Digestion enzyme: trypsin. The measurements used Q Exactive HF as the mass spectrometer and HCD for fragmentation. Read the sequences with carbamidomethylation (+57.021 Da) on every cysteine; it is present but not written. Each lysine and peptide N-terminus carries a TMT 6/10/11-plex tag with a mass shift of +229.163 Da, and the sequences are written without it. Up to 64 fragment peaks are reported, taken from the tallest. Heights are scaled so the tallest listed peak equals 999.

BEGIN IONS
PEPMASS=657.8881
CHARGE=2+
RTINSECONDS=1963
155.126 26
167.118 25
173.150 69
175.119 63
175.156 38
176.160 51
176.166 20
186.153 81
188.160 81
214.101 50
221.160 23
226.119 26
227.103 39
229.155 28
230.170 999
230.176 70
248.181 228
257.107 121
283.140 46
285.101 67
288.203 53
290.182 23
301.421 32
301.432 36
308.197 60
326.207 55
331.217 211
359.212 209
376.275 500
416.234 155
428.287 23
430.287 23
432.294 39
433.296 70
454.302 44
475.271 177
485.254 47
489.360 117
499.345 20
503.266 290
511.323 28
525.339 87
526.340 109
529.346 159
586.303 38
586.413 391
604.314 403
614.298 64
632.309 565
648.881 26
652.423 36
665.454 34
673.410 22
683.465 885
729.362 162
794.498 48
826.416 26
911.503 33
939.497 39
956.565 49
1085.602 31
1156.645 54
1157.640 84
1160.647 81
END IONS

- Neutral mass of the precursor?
  1313.762 Da, i.e. (m/z − 1.00728) × 2.

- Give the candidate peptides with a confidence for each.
  EGSEPPLK
Assignment confidence: 99%

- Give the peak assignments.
  internal EP 227.10, intact tag 230.17, internal PPL 308.20, a1 331.22, b1 359.21, y1 376.28, b2 416.23, a3 475.27, b3-H2O 485.25, y2 489.36, b3 503.27, y3 586.41, a4 604.31, b4-H2O 614.30, b4 632.31, p-H2O++ 648.88, y4-H2O 665.45, y4 683.47, b5 729.36, y5-H2O 794.50, b6 826.42, a7 911.50, b7 939.50, y7 956.57

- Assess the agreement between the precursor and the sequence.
  Compared with the calculated m/z (657.8871), the error amounts to +1.5 ppm.